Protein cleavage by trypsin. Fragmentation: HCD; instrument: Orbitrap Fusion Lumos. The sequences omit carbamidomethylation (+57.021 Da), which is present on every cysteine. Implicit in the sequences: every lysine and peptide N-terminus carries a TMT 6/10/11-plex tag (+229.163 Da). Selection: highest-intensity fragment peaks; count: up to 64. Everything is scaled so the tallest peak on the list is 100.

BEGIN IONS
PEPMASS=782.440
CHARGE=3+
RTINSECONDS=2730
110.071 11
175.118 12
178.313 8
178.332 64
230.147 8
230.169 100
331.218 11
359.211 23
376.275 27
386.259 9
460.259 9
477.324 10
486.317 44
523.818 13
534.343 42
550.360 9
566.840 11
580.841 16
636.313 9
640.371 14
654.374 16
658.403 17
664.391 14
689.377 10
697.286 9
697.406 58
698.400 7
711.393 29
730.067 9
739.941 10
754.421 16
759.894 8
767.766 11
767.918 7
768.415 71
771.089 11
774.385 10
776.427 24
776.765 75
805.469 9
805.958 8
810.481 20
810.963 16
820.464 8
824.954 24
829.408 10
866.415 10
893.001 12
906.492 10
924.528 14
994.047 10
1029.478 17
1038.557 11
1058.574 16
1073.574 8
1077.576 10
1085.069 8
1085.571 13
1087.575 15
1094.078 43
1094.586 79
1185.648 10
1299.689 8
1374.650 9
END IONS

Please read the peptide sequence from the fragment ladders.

With m/z 782.440 and charge 3+, the precursor has a neutral mass of 2344.298 Da.

The y ions, taken from the C-terminus, build up from water plus a proton (19.018):
y1 376.275: +357.257 = K(+229.16)
y2 477.324: +101.049 = T
y3 534.343: +57.019 = G
y4 697.406: +163.063 = Y
y5 810.481: +113.075 = L/I
y6 924.528: +114.047 = N
y8 1185.648: +261.120 = a mass that would fit F + N
y9 1299.689: +114.041 = N
Final y -> MH+: 1045.62 = residues not identified by this step

Beginning at a proton (1.007), read the b ions from the N-terminus:
b1 359.211: +358.204 = E with the terminal +229.16
b2 460.259: +101.048 = T
b4 689.377: +229.118 = a mass that would fit Q + T

Joining the ladders at b 689.377 and y 1299.689: 357.25 = K(+229.16)

Putting the steps together: ET[229.118 Da]KN[261.120 Da]NLYGTK. This is not a full sequence. Any L could be I.

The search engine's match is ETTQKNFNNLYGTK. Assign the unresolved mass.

- TQ: calculated 229.106, observed 229.118
- FN: calculated 261.111, observed 261.120
Total: 2344.300 Da calculated, 2344.298 Da from the precursor.

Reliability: near certain
Fragment ions:
m/z 376.275: y1
m/z 477.324: y2
m/z 534.343: y3
m/z 697.406: y4
m/z 810.481: y5
m/z 924.528: y6
m/z 1185.648: y8
m/z 1299.689: y9
m/z 893.001: y11++
m/z 994.047: y13++
m/z 359.211: b1
m/z 460.259: b2
m/z 689.377: b4
m/z 523.818: b5++
m/z 580.841: b6++
m/z 654.374: b7++
m/z 711.393: b8++
m/z 768.415: b9++
m/z 824.954: b10++
m/z 906.492: b11++
m/z 820.464: y10-NH3++
m/z 759.894: b9-NH3++
m/z 331.218: a1
m/z 776.427: precursor-H2O+++
m/z 776.765: precursor-NH3+++
m/z 230.169: tag ion